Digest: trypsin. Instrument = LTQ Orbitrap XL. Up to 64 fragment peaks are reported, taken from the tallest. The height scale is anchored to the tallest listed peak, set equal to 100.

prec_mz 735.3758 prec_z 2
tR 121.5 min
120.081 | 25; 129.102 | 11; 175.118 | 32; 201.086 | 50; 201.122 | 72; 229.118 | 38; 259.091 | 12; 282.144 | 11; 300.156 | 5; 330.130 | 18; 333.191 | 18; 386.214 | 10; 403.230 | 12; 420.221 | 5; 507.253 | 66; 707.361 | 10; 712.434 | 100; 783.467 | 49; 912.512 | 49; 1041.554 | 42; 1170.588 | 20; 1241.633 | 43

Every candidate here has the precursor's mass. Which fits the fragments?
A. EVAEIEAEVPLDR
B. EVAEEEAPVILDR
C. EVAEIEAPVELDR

Answer: B
Matched b and y ions stand at 7 for A, 10 for B and 7 for C.

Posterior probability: 99%
Labelled peaks: 712.434 [y6], 201.122 [a2], 201.086 [internal AE], 912.512 [y8], 783.467 [y7], 1241.633 [y11], 1041.554 [y9], 229.118 [b2], 175.118 [y1], 1170.588 [y10], 330.130 [internal AEE], 259.091 [internal EE], 403.230 [y3], 282.144 [b3-H2O], 300.156 [b3]